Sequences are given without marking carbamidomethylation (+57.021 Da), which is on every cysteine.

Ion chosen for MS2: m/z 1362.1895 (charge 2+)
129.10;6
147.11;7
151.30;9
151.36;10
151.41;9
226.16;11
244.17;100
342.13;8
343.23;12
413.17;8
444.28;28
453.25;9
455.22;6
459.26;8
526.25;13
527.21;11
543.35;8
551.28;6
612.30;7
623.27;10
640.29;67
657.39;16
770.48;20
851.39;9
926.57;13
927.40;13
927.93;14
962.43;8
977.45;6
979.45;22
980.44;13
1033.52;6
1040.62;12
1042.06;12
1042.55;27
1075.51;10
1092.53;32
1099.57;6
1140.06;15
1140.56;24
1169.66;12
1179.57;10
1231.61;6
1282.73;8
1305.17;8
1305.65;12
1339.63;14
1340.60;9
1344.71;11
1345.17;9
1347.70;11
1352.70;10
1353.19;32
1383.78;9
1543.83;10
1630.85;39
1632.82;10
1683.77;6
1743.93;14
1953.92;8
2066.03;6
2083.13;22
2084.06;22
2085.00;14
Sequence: LPEDANPNQISCTLENGVLNVTVPK at M+1
Probability correct: 0.85
Monoisotopic mass: 2721.3643 Da
Explained intensity: 68%
Bonds covered: 20 of 24
Residues whose order the peaks leave open: P2-D4, P7-N8, G17-V18
Peak identities:
129.10;6 y1-18
147.11;7 y1
151.30;9 ?
151.36;10 ?
151.41;9 ?
226.16;11 y2-18
244.17;100 y2
342.13;8 PED internal
343.23;12 y3
413.17;8 PEDA internal
444.28;28 y4
453.25;9 PNQI internal
455.22;6 b4
459.26;8 ?
526.25;13 b5
527.21;11 ?
543.35;8 y5
551.28;6 ?
612.30;7 a6
623.27;10 b6-17
640.29;67 b6
657.39;16 y6
770.48;20 y7
851.39;9 b8
926.57;13 y9
927.40;13 ?
927.93;14 ?
962.43;8 b9-17
977.45;6 ?
979.45;22 b9
980.44;13 ?
1033.52;6 y19-17^2
1040.62;12 y10
1042.06;12 y19^2
1042.55;27 y19^2 iso1
1075.51;10 b10-17
1092.53;32 b10
1099.57;6 ?
1140.06;15 ?
1140.56;24 ?
1169.66;12 y11
1179.57;10 b11
1231.61;6 ?
1282.73;8 y12
1305.17;8 y24^2
1305.65;12 ?
1339.63;14 ?
1340.60;9 ?
1344.71;11 ?
1345.17;9 ?
1347.70;11 ?
1352.70;10 precursor-18^2
1353.19;32 precursor-17^2
1383.78;9 y13
1543.83;10 y14
1630.85;39 y15
1632.82;10 ?
1683.77;6 ?
1743.93;14 y16
1953.92;8 ?
2066.03;6 ?
2083.13;22 ?
2084.06;22 ?
2085.00;14 ?

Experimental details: The digesting enzyme was trypsin. The spectra come from Orbitrap Exploris 480, and fragmentation was by HCD.